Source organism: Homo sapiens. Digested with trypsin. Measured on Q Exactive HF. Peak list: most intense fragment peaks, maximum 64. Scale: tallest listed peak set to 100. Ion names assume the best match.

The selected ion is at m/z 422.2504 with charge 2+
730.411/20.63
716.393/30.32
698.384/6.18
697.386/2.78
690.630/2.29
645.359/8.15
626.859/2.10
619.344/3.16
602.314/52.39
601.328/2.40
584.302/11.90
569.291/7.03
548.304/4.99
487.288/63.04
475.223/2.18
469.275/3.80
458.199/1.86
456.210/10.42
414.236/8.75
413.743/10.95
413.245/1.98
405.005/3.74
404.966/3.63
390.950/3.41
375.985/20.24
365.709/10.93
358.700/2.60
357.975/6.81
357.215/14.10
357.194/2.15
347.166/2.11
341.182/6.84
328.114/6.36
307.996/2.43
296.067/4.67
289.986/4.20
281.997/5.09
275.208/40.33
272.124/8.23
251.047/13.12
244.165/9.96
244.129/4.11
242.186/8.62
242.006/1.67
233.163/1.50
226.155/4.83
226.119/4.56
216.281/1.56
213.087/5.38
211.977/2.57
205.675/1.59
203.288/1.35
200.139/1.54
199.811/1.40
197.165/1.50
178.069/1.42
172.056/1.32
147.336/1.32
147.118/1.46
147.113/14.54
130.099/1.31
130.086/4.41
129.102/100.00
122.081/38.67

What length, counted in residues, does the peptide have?
Residues: 7.

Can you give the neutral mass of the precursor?
The neutral mass is 842.486 Da, from (m/z − 1.00728) × 2.

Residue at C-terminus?
That is lysine (K).

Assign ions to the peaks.
147.113 y1 +K | 275.208 y2 +K | 487.288 y4 +PD | 602.314 y5 +D | 730.411 y6 +K | 365.709 y6++ | 242.186 b2 +LK | 357.215 b3 +D | 569.291 b5 +PD | 697.386 b6 +K | 129.102 y1-H2O | 130.086 y1-NH3 | 469.275 y4-H2O | 584.302 y5-H2O | 357.194 y6-NH3++ | 413.245 p-H2O++ | 213.087 int(DP) | 244.129 int(KD) | 328.114 int(DPD) | 341.182 int(KDP) | 456.210 int(KDPD)

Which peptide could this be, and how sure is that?
LKDPDKK, 95%

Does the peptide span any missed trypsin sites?
After K2 and K6; 2 in total.

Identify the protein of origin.
Inactive serine protease 35 (PRSS35, Q8N3Z0), residues 354 to 360.

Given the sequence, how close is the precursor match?
By calculation the m/z is 422.2504, which means an error of +0.1 ppm.

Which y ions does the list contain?
y1, y2, y4, y5 and y6.